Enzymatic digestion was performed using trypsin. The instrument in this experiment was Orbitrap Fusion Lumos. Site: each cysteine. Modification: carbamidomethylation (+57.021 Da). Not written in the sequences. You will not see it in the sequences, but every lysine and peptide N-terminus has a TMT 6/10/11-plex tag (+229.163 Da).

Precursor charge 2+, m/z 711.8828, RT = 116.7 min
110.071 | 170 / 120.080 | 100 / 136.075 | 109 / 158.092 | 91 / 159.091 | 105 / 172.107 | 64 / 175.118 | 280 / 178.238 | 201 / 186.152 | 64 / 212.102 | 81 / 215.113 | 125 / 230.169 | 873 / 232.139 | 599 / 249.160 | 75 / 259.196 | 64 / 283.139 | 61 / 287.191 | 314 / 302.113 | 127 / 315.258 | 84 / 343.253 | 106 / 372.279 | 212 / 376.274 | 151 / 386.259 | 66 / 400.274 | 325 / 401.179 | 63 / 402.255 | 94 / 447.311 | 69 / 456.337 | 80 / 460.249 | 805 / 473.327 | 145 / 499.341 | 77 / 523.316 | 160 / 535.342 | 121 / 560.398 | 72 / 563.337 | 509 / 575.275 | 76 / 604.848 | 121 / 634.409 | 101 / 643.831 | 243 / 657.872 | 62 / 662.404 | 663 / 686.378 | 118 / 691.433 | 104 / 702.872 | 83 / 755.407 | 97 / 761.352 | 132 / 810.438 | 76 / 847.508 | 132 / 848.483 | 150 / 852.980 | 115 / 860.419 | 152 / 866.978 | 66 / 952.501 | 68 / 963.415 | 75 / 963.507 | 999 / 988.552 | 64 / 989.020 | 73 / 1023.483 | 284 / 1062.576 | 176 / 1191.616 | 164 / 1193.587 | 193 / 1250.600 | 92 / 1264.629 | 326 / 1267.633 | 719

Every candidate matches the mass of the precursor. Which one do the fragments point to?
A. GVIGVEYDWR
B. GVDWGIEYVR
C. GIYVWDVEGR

GIYVWDVEGR, choice C.

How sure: 0.99
Fragment annotation: 136.075 imm(Y), 158.092 y1-NH3, 159.091 imm(W), 175.118 y1, 215.113 y2-NH3, 230.169 cleaved tag, 232.139 y2, 259.196 a1, 287.191 b1, 302.113 WD internal, 372.279 a2, 400.274 b2, 401.179 VWD internal, 460.249 y4, 535.342 a3, 563.337 b3, 575.275 y5, 634.409 a4, 662.404 b4, 702.872 p-H2O++, 761.352 y6, 848.483 b5, 860.419 y7, 963.507 b6, 1023.483 y8, 1062.576 b7, 1191.616 b8